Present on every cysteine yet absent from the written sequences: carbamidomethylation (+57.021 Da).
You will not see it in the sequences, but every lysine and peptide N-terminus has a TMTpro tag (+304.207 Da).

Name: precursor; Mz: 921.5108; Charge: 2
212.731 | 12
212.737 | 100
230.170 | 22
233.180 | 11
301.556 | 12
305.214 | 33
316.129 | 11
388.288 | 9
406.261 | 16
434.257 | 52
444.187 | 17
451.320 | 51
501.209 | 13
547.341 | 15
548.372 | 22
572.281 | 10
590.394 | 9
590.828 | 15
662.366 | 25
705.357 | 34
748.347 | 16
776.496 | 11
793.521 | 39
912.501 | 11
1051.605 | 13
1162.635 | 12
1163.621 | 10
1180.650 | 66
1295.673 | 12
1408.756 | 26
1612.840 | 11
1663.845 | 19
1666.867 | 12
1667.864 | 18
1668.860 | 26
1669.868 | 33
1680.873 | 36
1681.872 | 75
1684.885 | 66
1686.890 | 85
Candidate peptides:
  ELDEEESVRK	99%
Chemical formula: C66[13C]14H134N16[15N]4O28 | Precursor mass error: +2.3 ppm | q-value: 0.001 | Species: Rattus norvegicus
What each peak is: 305.214 -> cleaved tag, 406.261 -> a1, 434.257 -> b1, 451.320 -> y1, 547.341 -> b2, 590.394 -> y2-NH3, 590.828 -> y7(2+), 662.366 -> b3, 776.496 -> y4-NH3, 793.521 -> y4, 912.501 -> precursor-H2O(2+), 1051.605 -> y6, 1162.635 -> y7-H2O, 1163.621 -> y7-NH3, 1180.650 -> y7, 1295.673 -> y8, 1408.756 -> y9

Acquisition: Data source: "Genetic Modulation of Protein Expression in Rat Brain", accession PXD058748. Material from Rattus norvegicus was analysed. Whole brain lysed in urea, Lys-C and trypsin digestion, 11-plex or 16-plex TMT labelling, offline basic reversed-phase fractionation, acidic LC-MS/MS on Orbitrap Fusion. Sample details: material: whole brain. Cleaved with trypsin. Tandem mass spectra were obtained on Orbitrap Fusion by means of HCD fragmentation.